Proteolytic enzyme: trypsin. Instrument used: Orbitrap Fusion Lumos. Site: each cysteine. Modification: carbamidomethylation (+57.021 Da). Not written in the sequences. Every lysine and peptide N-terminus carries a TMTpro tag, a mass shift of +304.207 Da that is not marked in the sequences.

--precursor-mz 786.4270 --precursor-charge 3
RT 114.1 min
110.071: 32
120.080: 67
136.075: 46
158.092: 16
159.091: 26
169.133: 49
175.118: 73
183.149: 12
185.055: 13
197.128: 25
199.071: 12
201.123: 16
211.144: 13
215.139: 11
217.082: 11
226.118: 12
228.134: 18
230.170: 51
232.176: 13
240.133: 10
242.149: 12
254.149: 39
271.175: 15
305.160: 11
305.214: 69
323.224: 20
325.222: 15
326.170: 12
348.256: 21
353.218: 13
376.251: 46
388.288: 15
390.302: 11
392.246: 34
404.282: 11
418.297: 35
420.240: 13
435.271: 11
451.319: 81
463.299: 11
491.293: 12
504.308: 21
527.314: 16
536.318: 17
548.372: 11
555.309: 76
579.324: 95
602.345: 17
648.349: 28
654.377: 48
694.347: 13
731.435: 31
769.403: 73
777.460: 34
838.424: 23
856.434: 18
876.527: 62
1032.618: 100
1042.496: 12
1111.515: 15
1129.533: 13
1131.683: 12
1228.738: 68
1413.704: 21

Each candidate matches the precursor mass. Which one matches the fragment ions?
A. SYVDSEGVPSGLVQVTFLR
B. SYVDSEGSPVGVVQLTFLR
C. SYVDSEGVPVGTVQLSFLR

B. Matches among the b and y ions: 10 for A, 15 for B and 8 for C.

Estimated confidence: 99%
Marked peaks: 120.080 is immonium F, 136.075 is immonium Y, 158.092 is y1-NH3, 169.133 is internal PV-CO, 175.118 is y1, 197.128 is internal PV, 199.071 is internal SE-H2O, 215.139 is internal LT, 217.082 is internal SE, 228.134 is internal VQ, 242.149 is internal QL, 254.149 is internal PVG, 271.175 is y2-NH3, 305.214 is tag ion, 353.218 is internal PVGV, 392.246 is b1, 435.271 is y3, 527.314 is a2, 536.318 is y4, 555.309 is b2, 654.377 is b3, 769.403 is b4, 777.460 is y6, 838.424 is b5-H2O, 856.434 is b5, 876.527 is y7, 1032.618 is y9, 1042.496 is b7, 1111.515 is b8-H2O, 1129.533 is b8, 1131.683 is y10, 1228.738 is y11